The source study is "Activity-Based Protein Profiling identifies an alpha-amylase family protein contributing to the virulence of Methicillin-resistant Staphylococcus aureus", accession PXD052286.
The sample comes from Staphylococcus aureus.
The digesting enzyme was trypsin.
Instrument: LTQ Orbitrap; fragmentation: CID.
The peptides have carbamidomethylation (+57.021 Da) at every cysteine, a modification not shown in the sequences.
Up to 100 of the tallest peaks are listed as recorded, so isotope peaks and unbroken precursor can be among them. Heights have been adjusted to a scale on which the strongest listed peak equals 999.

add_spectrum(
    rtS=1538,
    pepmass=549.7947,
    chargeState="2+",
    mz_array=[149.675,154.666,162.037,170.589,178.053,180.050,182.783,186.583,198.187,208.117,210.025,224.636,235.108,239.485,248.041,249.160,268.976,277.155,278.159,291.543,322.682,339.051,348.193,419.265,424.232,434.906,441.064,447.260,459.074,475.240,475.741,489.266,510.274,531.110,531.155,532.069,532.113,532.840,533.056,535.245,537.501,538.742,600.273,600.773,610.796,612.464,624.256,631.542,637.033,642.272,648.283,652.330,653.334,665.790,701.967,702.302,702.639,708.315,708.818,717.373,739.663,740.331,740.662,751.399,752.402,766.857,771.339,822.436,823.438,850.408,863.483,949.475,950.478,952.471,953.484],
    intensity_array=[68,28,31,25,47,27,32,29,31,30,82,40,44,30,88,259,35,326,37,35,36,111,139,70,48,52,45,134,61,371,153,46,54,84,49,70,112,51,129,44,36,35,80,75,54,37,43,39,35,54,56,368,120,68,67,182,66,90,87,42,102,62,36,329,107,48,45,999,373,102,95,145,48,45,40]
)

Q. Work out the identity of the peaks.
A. 489.266 is y4, 652.330 is y5, 751.399 is y6, 822.436 is y7, 277.155 is b2, 348.193 is b3, 447.260 is b4, 952.471 is b8, 249.160 is a2, 419.265 is a4, 278.159 is b2+i, 653.334 is y5+i, 752.402 is y6+i, 823.438 is y7+i

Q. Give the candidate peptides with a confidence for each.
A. YLAVYDQVK, 99%

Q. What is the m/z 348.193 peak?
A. The peak at m/z 348.193 comes from b3, that is, the first 3 residues (YLA), charge 1+.